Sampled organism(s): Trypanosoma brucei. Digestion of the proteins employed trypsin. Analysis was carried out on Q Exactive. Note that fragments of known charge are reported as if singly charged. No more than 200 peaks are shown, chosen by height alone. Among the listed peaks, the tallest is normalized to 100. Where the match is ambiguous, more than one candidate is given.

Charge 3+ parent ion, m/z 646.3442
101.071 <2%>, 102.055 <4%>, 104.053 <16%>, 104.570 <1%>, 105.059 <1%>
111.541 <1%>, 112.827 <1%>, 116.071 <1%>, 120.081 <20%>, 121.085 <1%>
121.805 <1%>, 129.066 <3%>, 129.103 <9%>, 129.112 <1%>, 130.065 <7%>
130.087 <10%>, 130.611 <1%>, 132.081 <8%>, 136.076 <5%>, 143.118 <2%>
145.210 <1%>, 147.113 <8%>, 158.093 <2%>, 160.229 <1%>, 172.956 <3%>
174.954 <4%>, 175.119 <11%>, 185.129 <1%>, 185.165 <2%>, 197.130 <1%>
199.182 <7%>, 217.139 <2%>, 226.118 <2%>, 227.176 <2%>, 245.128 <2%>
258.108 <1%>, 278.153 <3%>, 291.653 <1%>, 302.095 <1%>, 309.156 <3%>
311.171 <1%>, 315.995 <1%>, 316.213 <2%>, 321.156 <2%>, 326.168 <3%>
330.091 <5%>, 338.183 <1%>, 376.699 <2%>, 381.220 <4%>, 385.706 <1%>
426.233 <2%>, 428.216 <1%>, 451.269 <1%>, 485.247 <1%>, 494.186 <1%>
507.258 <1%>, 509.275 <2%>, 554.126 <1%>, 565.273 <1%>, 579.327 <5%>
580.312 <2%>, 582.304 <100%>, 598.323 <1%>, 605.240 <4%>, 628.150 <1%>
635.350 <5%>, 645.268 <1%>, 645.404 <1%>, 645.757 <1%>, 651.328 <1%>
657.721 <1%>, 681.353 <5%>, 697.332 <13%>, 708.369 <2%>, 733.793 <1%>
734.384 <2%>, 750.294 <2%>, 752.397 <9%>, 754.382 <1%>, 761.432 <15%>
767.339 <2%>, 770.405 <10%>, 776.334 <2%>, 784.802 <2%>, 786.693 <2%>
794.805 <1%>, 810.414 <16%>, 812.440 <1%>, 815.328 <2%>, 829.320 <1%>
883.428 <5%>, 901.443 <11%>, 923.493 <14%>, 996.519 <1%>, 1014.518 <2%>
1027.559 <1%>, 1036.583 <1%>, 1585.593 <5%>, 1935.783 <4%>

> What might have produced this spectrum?
TPQTVATAMLLLDPFYR
Probability: 0.98

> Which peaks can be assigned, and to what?
582.30	y4
120.08	imm(F)
810.41	y6
104.05	imm(M)
923.49	y7
697.33	y5
901.44	b9
175.12	y1
770.41	b8
752.40	b8-H2O
199.18	int(LL-CO)
681.35	b7-H2O
883.43	b9-H2O
136.08	imm(Y)
309.16	b3-H2O
227.18	int(LL)
245.13	int(PF)
580.31	b6-H2O
426.23	int(PQTV)
321.16	y2-NH3
158.09	y1-NH3
101.07	imm(Q)
509.28	b5-H2O
226.12	int(PQ)
1014.52	b10
291.65	y4++
338.18	y2
996.52	b10-H2O
598.32	b6
565.27	y4-NH3
1036.58	y8
485.25	y3
428.22	b4
121.09	imm(F) isotope
129.11	imm(R)

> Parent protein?
phosphatidylinositol-3,5-bisphosphate 3-phosphatase (TB927.1.3300, Q4GYP3), residues 527 to 543.

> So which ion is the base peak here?
Assignment for m/z 582.304: y4, i.e. the last 4 residues (PFYR), charge 1+.